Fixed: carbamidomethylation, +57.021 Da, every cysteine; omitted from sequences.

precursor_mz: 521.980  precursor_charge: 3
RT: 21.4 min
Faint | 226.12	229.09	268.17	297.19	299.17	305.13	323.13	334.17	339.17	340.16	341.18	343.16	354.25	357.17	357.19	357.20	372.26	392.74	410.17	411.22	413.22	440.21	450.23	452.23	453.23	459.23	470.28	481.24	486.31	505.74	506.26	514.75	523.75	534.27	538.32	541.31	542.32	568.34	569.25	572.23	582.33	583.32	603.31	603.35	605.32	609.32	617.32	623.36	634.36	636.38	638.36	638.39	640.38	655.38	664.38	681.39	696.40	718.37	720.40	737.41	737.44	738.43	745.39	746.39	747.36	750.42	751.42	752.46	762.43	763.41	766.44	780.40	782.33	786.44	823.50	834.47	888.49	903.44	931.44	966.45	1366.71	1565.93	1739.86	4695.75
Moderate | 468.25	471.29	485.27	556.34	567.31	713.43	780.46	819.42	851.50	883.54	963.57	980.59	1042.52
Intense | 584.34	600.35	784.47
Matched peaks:
372.26 y(3)
486.31 y(4)
600.35 y(5)
713.43 y(6)
784.47 y(7)
392.74 y(7)²⁺
883.54 y(8)
980.59 y(9)
485.27 b(4)
584.34 b(5)
681.39 b(6)
780.46 b(7)
851.50 b(8)
354.25 y(3)-H2O
583.32 y(5)-NH3
696.40 y(6)-NH3
468.25 b(4)-NH3
567.31 b(5)-NH3
834.47 b(8)-NH3
556.34 a(5)
752.46 a(7)
823.50 a(8)
229.09 NN internal
268.17 PVA internal
299.17 ALN internal
343.16 ENV internal
357.19 NNK internal
413.22 ALNN internal
440.21 ENVP internal
Proposed sequence: KIENVPVALNNKPK, 99%
Molecular formula: C70H122N20O20
Calculated mass: 1562.9144 Da
Intensity explained: 61%
Bonds covered: 8 of 13
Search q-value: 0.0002
Precursor neutral mass: 1562.918 Da
Order not shown by the fragments: K1-N4, K12-K14

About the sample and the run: Sample organism: Adineta vaga. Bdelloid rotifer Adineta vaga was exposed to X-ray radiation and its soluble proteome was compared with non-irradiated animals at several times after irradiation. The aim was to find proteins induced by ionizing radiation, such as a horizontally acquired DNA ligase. Sample details: material: whole animal soluble protein extract. The peptides result from digestion with trypsin. Acquisition instrument: timsTOF Pro.